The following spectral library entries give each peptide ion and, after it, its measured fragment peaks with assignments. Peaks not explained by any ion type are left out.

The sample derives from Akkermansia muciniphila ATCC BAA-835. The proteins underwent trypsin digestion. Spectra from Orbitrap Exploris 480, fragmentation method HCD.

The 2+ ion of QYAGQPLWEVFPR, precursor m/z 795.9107
101.071|7 (a1)
120.081|4 (immonium F)
129.066|5 (internal AG)
136.076|7 (immonium Y)
159.092|3 (immonium W)
175.119|3 (y1)
186.087|4 (internal GQ)
257.125|7 (internal AGQ)
264.134|18 (a2)
272.172|9 (y2)
274.119|7 (b2-H2O)
292.129|10 (b2)
345.155|4 (b3-H2O)
346.140|13 (b3-NH3)
363.167|8 (b3)
403.161|7 (b4-NH3)
420.186|8 (b4)
518.309|7 (y4)
522.288|5 (y8²⁺)
526.266|3 (internal PLWE)
530.236|10 (b5-H2O)
531.222|7 (b5-NH3)
548.245|4 (b5)
647.351|13 (y5)
786.903|31 (prec-H2O²⁺)
833.431|17 (y6)
946.516|6 (y7)
1043.568|100 (y8)
1171.626|5 (y9)
1228.647|20 (y10)
1299.685|27 (y11)
Estimated confidence: very strong

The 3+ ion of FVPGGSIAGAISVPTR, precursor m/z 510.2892
120.081|34 (immonium F)
175.119|8 (y1)
187.113|5 (y3²⁺)
212.103|8 (internal PGG)
219.149|46 (a2)
247.144|13 (b2)
299.135|14 (internal PGGS)
356.193|9 (y3-NH3)
373.219|52 (y3)
412.218|10 (internal PGGSI)
455.259|4 (y4-NH3)
472.288|20 (y4)
483.256|9 (internal PGGSIA)
559.320|100 (y5)
641.859|10 (y14²⁺)
672.401|37 (y6)
743.442|6 (y7)
800.464|24 (y8)
871.500|25 (y9)
984.578|4 (y10)
1185.655|6 (y13)
Estimated confidence: very strong

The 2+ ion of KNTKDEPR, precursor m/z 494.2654
175.119|8 (y1)
226.119|13 (b2-NH3)
243.145|11 (b2)
272.172|100 (y2)
373.172|18 (internal KDE)
401.214|21 (y3)
430.217|32 (y7²⁺)
472.287|8 (b4)
485.258|34 (prec-H2O²⁺)
485.753|55 (prec-NH3²⁺)
516.243|25 (y4)
587.319|8 (b5)
644.338|24 (y5)
698.350|7 (b6-H2O)
716.360|24 (b6)
745.385|46 (y6)
842.404|17 (y7-NH3)
859.429|74 (y7)
Estimated confidence: very strong